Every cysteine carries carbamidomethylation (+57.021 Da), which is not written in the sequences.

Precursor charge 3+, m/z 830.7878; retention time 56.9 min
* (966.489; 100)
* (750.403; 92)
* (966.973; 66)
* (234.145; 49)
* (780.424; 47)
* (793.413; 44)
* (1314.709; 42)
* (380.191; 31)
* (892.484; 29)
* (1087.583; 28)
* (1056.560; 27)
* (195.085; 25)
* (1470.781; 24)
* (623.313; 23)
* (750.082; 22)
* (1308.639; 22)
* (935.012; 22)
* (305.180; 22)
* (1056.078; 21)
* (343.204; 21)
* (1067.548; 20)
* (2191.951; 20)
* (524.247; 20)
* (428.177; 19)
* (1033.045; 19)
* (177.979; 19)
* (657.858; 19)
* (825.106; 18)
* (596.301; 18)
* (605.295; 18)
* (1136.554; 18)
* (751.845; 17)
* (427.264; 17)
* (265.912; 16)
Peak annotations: y2 234.145; y3 305.180; y5 596.301; y7 780.424; y10 1087.583; y13 1314.709; y13^2 657.858; y22^2 1056.078; b3 380.191; b5 524.247; b6 623.313; b8 793.413; b9 892.484; b6-18 605.295; precursor-17^3 825.106; HG internal 195.085
Ranking:
#1 IEHGSVVAVQGVGGLGHLAIQYASK (near certain, 99%)
Precursor error: +1.0 ppm | Matched intensity: 45% | Bonds covered: 11 of 24 | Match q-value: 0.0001 | From protein: Enoyl reductase (ER) domain-containing protein (ASPBRDRAFT_131303, A0A1L9UD52) | Species: Aspergillus brasiliensis | Measured neutral mass: 2489.342 Da | Order not shown by the fragments: I1-H3, G4-S5, V7-A8, Q10-V12, G13-L15, G16-L18, A19-I20, Q21-Y22, S24-K25

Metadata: Species: Aspergillus brasiliensis CBS 101740. Experimental condition: strain: CBS 101740; material: conidia; treatment: pulsed light; dose: 1.24 J/cm2. The enzyme used for digestion was trypsin. Spectra from Q Exactive HF.